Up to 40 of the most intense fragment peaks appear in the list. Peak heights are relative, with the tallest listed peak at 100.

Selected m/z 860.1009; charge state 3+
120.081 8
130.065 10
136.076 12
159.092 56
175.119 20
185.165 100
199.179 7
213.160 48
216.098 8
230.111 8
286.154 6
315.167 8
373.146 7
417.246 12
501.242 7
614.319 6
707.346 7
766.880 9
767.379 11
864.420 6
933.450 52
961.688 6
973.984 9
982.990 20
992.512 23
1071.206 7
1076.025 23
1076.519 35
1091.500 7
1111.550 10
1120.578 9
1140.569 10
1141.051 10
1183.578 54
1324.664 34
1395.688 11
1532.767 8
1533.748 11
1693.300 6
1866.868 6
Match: VLSGAWVGFEHAGFQGQQYVLER (99%)
Modifications: none | Calculated monoisotopic mass: 2577.2765 Da | Bonds covered: 12 of 22 | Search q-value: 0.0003 | Protein's organism: Bos taurus | Residues the ladder does not order: V1-L2, S3-G4, G8-E10, G13-F14, G16-V20, L21-E22
Fragment annotation:
120.081 8 imm F
130.065 10 ?
136.076 12 imm Y
159.092 56 imm W
175.119 20 y1
185.165 100 a2
199.179 7 ?
213.160 48 b2
216.098 8 int. SGA
230.111 8 ?
286.154 6 y2-H2O
315.167 8 ?
373.146 7 ?
417.246 12 y3
501.242 7 ?
614.319 6 b6
707.346 7 ?
766.880 9 y13 2+
767.379 11 y13 2+ iso1
864.420 6 ?
933.450 52 y16 2+
961.688 6 ?
973.984 9 y17-H2O 2+
982.990 20 y17 2+
992.512 23 y8
1071.206 7 ?
1076.025 23 y18 2+
1076.519 35 y18 2+ iso1
1091.500 7 ?
1111.550 10 y19 2+
1120.578 9 y9
1140.569 10 ?
1141.051 10 ?
1183.578 54 b11
1324.664 34 y11
1395.688 11 y12
1532.767 8 y13
1533.748 11 ?
1693.300 6 ?
1866.868 6 ?

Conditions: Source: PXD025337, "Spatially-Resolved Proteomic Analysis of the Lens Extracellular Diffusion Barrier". Species sampled: Bos taurus. Laser capture microdissection of three cortical regions; soluble and insoluble fractions prepared; reduction, alkylation, Lys-C/trypsin digestion; LC-MS/MS on Q Exactive Plus. Experimental condition: material: lens cortex (laser capture microdissected). The digest was prepared with trypsin. Run on Q Exactive Plus, fragmented with HCD.